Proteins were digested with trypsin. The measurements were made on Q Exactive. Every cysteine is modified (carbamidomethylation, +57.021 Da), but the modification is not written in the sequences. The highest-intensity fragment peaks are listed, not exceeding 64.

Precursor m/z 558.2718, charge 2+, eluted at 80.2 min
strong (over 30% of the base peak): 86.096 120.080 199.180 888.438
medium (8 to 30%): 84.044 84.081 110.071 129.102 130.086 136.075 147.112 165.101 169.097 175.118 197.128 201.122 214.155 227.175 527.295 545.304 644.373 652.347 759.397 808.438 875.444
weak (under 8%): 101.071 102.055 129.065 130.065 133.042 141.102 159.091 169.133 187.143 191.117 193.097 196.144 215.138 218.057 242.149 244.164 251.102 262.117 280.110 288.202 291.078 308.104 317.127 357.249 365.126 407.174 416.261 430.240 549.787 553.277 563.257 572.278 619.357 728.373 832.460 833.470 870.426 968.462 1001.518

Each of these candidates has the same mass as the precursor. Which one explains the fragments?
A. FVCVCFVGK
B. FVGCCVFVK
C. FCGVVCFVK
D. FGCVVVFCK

Select C (FCGVVCFVK). b and y ions matched: 3 for A, 3 for B, 8 for C and 6 for D.

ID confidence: very strong, 99%
Fragment ions:
84.081: imm. K-NH3
120.080: imm. F
129.102: y1-H2O
130.086: y1-NH3
133.042: imm. C(cam)
147.112: y1
280.110: a2
308.104: b2
317.127: int CGV
365.126: b3
407.174: int VCF
553.277: y4
563.257: b5
652.347: y5
808.438: y7
968.462: y8